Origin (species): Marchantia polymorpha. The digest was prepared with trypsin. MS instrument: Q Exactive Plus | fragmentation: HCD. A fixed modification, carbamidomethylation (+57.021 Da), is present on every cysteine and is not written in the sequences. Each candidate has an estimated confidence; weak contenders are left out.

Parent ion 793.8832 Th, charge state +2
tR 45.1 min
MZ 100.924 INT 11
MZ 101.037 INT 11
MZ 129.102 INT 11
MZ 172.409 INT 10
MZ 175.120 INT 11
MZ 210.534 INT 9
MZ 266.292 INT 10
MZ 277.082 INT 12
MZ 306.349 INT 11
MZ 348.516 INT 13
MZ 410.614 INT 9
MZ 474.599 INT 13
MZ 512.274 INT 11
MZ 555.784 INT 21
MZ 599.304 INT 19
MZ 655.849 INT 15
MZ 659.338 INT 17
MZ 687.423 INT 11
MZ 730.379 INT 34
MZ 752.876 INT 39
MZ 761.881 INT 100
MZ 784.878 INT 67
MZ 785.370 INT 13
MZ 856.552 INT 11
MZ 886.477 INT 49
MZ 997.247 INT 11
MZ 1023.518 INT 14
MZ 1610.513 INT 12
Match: EM[Oxidation]LSSHGVAAEINGR
Probability correct: 99%
Competing matches: none found
Mods: oxidation on M2 | Chemical formula: C64H107N21O24S | Calculated mass: 1585.7519 Da | Bonds covered: 8 of 14 | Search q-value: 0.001 | Measured neutral mass: 1585.752 Da
Explained peaks:
175.120	y1
659.338	y6
730.379	y7
886.477	y9
1023.518	y10
512.274	y10^2
555.784	y11^2
599.304	y12^2
655.849	y13^2
277.082	b2
761.881	precursor-CH4SO^2
784.878	precursor-H2O^2
785.370	precursor-NH3^2